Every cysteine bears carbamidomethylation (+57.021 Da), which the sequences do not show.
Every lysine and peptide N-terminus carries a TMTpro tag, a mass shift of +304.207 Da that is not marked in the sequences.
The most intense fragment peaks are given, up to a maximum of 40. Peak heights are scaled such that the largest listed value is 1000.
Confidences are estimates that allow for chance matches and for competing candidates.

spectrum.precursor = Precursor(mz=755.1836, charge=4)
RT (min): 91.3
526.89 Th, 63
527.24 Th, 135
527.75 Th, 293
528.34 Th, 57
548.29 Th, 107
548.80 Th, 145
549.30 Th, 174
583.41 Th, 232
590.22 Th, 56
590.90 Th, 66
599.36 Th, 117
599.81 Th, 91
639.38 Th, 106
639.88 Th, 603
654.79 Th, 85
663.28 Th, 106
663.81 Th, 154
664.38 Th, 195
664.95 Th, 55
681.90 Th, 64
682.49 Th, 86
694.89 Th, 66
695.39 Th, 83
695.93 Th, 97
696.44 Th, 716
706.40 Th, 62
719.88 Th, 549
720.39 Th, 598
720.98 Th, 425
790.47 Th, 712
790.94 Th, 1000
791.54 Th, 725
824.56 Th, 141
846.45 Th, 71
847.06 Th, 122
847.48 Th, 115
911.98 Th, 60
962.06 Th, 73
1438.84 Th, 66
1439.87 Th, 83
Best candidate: DTAYDLLTQIPGVSCVKPK [90%]
Mods: only the fixed ones; Monoisotopic mass: 3016.7089 Da; Mass error: -1.2 ppm; Intensity explained: 30%; Bonds covered: 5 of 18; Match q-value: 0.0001; Protein: alanine transaminase (KY5_5119c, A0A291QF43); Protein's organism: Streptomyces formicae; Neutral mass: 3016.705 Da; Order not fixed by the main ion series: D1-T8, P11-V13, S14-K17, P18-K19
Explained peaks: y(2) = 548.29, y(6)(2+) = 664.38, y(9)(2+) = 790.94, y(9)(3+) = 527.75, y(10)(2+) = 847.48, b(8)(2+) = 599.36, b(9)(2+) = 663.28, b(10) = 1438.84, b(10)(2+) = 719.88, b(13)(2+) = 846.45

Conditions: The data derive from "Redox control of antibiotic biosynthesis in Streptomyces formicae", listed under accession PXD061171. The analysed material came from Streptomyces formicae. Experimental condition: material: whole-cell biomass; medium: SFM agar; time: 5 days growth. Digestion enzyme: trypsin. Instrument and fragmentation method: Orbitrap Eclipse, CID. MS2 resolution: low (0.5 m/z tolerance).